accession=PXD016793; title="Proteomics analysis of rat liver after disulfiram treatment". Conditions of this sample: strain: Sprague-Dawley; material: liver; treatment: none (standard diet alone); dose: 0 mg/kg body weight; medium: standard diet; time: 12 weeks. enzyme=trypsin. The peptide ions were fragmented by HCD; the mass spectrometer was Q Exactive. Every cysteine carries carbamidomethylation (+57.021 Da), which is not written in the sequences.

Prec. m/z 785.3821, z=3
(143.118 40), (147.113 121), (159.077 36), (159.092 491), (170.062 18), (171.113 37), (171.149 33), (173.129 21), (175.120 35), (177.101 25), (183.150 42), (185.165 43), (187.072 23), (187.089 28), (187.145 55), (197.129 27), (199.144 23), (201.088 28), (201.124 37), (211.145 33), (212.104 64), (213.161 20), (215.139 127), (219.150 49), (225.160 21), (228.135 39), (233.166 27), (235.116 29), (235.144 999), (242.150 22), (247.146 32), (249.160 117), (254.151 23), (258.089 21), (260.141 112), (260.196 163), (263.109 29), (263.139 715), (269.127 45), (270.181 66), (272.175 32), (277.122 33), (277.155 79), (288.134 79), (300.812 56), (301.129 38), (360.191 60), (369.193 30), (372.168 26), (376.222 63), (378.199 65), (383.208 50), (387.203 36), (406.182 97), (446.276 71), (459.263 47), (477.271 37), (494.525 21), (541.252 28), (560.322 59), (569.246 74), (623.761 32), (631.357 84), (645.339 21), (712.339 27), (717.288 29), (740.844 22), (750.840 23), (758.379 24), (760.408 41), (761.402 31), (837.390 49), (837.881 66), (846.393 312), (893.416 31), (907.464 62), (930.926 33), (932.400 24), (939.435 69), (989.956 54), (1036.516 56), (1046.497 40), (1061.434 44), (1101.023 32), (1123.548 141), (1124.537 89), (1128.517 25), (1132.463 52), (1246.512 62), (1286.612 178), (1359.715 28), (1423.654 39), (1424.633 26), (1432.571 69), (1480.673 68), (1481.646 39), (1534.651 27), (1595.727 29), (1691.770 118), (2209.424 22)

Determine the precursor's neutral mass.
That works out to 2353.124 Da: (m/z − 1.00728) × 3.

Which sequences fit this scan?
VYITWPNGHYSEFEANWLK, 0.99

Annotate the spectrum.
y1 147.113, imm(W) 159.092, IT-CO internal 187.145, IT-H2O internal 197.129, EA internal 201.088, PN internal 212.104, IT internal 215.139, a2 235.144, YI-CO internal 249.160, TW-CO internal 260.141, y2 260.196, b2 263.139, YI internal 277.155, TW internal 288.134, HY internal 301.129, YIT-H2O internal 360.191, ANW internal 372.168, b3 376.222, YIT internal 378.199, PNGH internal 406.182, y3 446.276, b4-H2O 459.263, b4 477.271, y4 560.322, PNGHY internal 569.246, y5 631.357, b5-H2O 645.339, y11²⁺ 712.339, y12²⁺ 740.844, b6 760.408, y14-H2O²⁺ 837.390, y14-NH3²⁺ 837.881, y14²⁺ 846.393, y7 907.464, y15-NH3²⁺ 930.926, y15²⁺ 939.435, y16²⁺ 989.956, y8 1036.516, y17²⁺ 1046.497, y9 1123.548, y10 1286.612, y11 1423.654, y12 1480.673, y14 1691.770

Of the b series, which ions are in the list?
b2, b3, b4 and b6.

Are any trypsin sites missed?
The peptide contains none.

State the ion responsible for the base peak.
The m/z 235.144 peak is a2, meaning the first 2 residues (VY), charge 1+, minus CO.